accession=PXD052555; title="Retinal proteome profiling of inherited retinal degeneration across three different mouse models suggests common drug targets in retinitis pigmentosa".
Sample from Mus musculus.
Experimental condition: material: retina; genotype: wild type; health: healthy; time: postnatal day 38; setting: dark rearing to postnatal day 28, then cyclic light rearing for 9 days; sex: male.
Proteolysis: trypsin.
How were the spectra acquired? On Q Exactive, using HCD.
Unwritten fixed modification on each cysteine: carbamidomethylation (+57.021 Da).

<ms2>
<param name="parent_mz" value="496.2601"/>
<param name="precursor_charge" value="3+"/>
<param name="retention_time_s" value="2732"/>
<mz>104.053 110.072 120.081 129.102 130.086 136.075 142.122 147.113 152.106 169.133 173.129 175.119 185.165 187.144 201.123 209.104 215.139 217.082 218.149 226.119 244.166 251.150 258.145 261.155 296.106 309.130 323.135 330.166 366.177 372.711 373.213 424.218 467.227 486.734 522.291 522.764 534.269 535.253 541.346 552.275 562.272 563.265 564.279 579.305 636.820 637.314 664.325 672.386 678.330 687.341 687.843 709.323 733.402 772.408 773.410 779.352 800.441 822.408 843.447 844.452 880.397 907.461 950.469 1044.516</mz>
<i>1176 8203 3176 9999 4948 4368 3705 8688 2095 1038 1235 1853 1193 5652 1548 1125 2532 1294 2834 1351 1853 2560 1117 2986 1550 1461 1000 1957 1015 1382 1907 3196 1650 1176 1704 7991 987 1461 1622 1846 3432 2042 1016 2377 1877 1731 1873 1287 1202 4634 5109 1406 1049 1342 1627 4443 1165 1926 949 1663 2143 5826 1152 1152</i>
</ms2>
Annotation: 147.113: y(1); 261.155: y(2); 424.218: y(3); 552.275: y(4); 907.461: y(8); 1044.516: y(9); 522.764: y(9)(2+); 579.305: y(10)(2+); 636.820: y(11)(2+); 687.341: y(12)(2+); 215.139: b(2); 330.166: b(3); 822.408: b(8); 129.102: y(1)-H2O; 130.086: y(1)-NH3; 534.269: y(4)-H2O; 535.253: y(4)-NH3; 187.144: a(2); 217.082: TD internal; 251.150: IH internal; 309.130: HGN internal; 366.177: DIH internal; 467.227: TDIH internal; 110.072: H immonium; 136.075: Y immonium; 687.843: y(12)(2+) M+1
Assignment: LTDIHGNALQYNK - 99%
Modifications: none; Monoisotopic mass: 1485.7576 Da; Share of listed intensity explained: 59%; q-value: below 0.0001